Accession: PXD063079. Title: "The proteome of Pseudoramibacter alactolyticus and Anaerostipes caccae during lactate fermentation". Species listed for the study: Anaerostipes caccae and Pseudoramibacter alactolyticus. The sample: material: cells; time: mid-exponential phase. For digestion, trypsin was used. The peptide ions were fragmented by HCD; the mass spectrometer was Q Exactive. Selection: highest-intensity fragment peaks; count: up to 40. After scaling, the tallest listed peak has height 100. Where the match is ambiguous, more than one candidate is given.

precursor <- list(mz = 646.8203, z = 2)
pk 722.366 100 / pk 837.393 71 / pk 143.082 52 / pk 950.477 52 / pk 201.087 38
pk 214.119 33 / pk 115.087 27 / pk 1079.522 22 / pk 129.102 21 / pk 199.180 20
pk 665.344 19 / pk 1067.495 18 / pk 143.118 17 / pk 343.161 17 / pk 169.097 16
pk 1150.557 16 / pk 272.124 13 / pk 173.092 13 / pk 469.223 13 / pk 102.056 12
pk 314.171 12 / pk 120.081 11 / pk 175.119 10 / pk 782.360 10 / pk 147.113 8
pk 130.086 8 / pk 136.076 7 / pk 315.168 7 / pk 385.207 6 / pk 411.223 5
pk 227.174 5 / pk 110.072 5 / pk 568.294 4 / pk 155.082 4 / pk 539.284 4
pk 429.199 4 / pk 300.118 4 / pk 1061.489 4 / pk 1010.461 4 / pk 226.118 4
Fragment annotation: 175.119 y1 | 469.223 y3 | 568.294 y4 | 665.344 y5 | 722.366 y6 | 837.393 y7 | 950.477 y8 | 1079.522 y9 | 1150.557 y10 | 143.082 b2 | 214.119 b3 | 343.161 b4 | 115.087 a2 | 315.168 a4 | 155.082 internal-GP | 173.092 internal-AE-CO | 201.087 internal-AE | 272.124 internal-AAE | 314.171 internal-AEL | 385.207 internal-AAEL | 429.199 internal-AELD | 102.056 imm E | 136.076 imm Y
Candidates:
1. AAAELDGPVYMR	0.99
Error: +2.3 ppm
Share of listed intensity explained: 77%
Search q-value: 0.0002
Protein match: Transketolase, pyridine binding domain protein (ANACAC_01051, B0MBN0)
Position in protein: 153-164
Taxon: Anaerostipes caccae
Order not shown by the fragments: Y10-M11